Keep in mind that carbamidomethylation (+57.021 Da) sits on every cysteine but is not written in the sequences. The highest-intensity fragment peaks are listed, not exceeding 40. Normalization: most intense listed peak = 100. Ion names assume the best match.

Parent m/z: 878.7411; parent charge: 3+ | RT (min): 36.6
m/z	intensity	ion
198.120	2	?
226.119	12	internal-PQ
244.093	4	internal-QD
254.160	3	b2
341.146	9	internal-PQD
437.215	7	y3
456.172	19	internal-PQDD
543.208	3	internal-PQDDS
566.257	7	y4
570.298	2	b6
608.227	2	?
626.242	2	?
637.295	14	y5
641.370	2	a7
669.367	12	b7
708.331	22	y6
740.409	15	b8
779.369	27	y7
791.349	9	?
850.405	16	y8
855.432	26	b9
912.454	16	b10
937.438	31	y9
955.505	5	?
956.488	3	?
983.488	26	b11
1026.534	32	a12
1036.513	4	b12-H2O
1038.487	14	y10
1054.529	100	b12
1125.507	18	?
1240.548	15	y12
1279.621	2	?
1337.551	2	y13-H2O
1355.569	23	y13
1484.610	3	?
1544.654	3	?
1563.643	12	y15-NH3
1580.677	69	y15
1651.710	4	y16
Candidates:
  RPSAASVAN[Deamidated]GAAPQDDSTSAAAAEFDR - 0.99
PTMs: deamidation on N9
Theoretical neutral mass: 2633.1954 Da
Mass error: +2.3 ppm
Protein: CDP-diacylglycerol--serine O-phosphatidyltransferase (SMACR_03504, A0A8S8ZGI6)
Taxon: Sordaria macrospora
Order not shown by the fragments: R1-P2, S3-S6, P13-Q14, D16-S17, F25-R27

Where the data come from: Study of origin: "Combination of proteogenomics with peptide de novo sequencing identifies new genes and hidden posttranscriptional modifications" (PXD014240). The sample comes from Sordaria macrospora. Sample conditions: strain: R19027 (wild type); genotype: wild type; genome: PRJNA391581; material: mycelium; time: 7 days; medium: BMM liquid medium; method: trypsin digestion, pH 8. The peptides result from digestion with trypsin.